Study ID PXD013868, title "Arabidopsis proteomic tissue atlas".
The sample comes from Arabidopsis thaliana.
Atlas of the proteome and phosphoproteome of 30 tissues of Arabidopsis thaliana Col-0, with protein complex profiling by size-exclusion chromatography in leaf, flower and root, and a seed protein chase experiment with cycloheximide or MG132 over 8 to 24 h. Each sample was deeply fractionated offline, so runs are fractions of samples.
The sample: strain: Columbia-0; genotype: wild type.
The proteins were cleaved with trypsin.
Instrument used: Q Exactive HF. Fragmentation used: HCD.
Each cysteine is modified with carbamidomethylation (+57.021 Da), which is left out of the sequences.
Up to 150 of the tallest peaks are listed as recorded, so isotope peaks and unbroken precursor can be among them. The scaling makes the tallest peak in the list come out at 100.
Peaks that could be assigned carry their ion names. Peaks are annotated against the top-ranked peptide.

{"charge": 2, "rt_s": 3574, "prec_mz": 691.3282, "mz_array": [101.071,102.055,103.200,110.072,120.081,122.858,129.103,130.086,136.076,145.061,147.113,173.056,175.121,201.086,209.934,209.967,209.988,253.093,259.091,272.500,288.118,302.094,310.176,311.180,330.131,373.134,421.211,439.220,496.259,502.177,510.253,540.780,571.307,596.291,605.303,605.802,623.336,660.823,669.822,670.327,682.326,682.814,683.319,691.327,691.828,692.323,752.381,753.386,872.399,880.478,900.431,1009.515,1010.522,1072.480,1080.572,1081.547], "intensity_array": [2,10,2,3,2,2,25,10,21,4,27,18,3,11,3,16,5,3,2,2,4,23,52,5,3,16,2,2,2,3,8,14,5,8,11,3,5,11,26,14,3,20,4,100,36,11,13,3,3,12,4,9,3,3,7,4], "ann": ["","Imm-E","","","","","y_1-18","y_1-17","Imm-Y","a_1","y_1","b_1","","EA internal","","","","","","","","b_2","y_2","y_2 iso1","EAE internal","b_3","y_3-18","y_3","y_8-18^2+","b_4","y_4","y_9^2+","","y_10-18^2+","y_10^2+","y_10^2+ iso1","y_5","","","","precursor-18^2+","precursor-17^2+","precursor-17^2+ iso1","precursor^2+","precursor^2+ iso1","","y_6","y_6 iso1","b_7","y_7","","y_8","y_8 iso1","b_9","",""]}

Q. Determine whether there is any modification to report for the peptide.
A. Yes, it bears carbamylation on the N-terminus.

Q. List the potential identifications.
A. {"[+43.0058]-EEAEKEIAEYK": "probable"}

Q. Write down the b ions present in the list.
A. b1, b2, b3, b4, b7 and b9.